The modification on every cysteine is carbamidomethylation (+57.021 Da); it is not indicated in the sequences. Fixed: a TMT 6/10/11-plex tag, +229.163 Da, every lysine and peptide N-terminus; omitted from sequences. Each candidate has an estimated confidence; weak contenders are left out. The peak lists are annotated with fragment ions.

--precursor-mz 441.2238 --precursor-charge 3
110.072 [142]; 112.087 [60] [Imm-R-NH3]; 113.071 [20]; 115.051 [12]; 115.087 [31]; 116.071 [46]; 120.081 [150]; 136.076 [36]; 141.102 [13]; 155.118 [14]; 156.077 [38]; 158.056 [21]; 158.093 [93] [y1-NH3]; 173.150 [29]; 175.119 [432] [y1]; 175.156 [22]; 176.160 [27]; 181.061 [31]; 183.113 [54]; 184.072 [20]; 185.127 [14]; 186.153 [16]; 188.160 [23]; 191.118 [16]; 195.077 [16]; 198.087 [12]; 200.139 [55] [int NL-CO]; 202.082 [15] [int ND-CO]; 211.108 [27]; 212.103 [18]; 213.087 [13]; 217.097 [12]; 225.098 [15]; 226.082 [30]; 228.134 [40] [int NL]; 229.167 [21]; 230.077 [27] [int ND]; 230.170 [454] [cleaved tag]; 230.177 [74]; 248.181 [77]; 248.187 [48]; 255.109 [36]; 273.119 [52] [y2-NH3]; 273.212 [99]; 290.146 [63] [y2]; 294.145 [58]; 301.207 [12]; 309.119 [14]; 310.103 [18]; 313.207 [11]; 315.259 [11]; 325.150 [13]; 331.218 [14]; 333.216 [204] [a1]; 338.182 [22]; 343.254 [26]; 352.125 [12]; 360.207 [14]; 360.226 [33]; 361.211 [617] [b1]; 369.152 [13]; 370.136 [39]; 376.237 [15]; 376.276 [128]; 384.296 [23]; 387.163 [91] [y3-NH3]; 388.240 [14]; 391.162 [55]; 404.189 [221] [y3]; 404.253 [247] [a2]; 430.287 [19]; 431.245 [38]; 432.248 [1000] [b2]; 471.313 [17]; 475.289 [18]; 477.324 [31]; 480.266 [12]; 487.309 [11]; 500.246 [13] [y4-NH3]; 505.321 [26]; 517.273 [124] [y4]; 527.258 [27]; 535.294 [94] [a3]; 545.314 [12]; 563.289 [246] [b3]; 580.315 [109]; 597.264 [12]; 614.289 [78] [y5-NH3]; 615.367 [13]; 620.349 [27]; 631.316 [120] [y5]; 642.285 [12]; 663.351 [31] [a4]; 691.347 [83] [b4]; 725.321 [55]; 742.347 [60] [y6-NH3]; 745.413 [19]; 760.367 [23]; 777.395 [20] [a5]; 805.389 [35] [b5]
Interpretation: MAMQNLNDR
Confidence in the match: 0.99
Could also be: none found
Modifications: only the fixed ones
Monoisotopic mass: 1320.6481 Da
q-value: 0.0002
From protein: Keratin, type I cytoskeletal 20 (KRT20, P35900)
Organism: Homo sapiens
Measured neutral mass: 1320.650 Da
Residues the ladder does not order: none

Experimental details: This sample is of Homo sapiens origin. Conditions of this sample: run type: fraction series; material: cells; fraction: 4. The proteins had been digested by trypsin. Setup: Q Exactive HF, HCD.